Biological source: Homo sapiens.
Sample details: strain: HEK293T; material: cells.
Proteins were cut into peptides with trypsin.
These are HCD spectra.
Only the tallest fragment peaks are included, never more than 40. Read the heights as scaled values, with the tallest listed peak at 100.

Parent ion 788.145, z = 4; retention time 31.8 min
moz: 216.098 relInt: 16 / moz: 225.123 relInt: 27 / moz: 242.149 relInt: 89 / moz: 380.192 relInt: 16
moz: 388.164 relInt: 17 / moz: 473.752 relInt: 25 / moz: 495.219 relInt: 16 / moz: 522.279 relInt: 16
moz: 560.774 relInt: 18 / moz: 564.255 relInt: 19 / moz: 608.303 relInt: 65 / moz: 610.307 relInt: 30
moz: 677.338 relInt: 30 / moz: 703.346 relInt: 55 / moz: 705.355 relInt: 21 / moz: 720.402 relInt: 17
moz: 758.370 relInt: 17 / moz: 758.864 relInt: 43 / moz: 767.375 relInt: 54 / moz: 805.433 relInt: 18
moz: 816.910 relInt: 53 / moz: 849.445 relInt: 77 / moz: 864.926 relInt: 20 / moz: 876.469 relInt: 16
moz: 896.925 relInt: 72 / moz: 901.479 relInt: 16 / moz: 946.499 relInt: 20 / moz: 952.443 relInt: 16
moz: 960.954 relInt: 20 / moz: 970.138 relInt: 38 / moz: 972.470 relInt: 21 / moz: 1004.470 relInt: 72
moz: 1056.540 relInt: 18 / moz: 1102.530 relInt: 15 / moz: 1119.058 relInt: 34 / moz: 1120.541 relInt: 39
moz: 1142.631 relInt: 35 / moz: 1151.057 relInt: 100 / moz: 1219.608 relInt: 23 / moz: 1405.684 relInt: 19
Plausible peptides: {"LQLDLHEPPVSQC(cam)VQWVDEAKLNQM(ox)R": 0.99}
Calculated monoisotopic mass: 3148.5434 Da
Protein: Lysine-specific demethylase 9 (RSBN1, Q5VWQ0)
Taxon: Homo sapiens
Order not shown by the fragments: L1-Q2, L3-H6, D18-E19, N23-R26
Explained peaks: [(564.255, "y(4)"), (677.338, "y(5)"), (805.433, "y(6)"), (876.469, "y(7)"), (1120.541, "y(9)"), (560.774, "y(9)^2+"), (1219.608, "y(10)"), (610.307, "y(10)^2+"), (1405.684, "y(11)"), (703.346, "y(11)^2+"), (767.375, "y(12)^2+"), (816.910, "y(13)^2+"), (896.925, "y(14)^2+"), (960.954, "y(15)^2+"), (1004.470, "y(16)^2+"), (1102.530, "y(18)^2+"), (1151.057, "y(19)^2+"), (970.138, "y(24)^3+"), (242.149, "b(2)"), (720.402, "b(6)"), (849.445, "b(7)"), (946.499, "b(8)"), (473.752, "b(8)^2+"), (522.279, "b(9)^2+"), (1056.540, "y(9)-CH4SO"), (758.370, "y(12)-H2O^2+"), (758.864, "y(12)-NH3^2+"), (864.926, "y(14)-CH4SO^2+"), (952.443, "y(15)-NH3^2+"), (972.470, "y(16)-CH4SO^2+"), (1119.058, "y(19)-CH4SO^2+"), (225.123, "b(2)-NH3"), (216.098, "int(SQ)"), (380.192, "int(LHE)"), (388.164, "int(QC(cam)V)"), (495.219, "int(DLHE)")]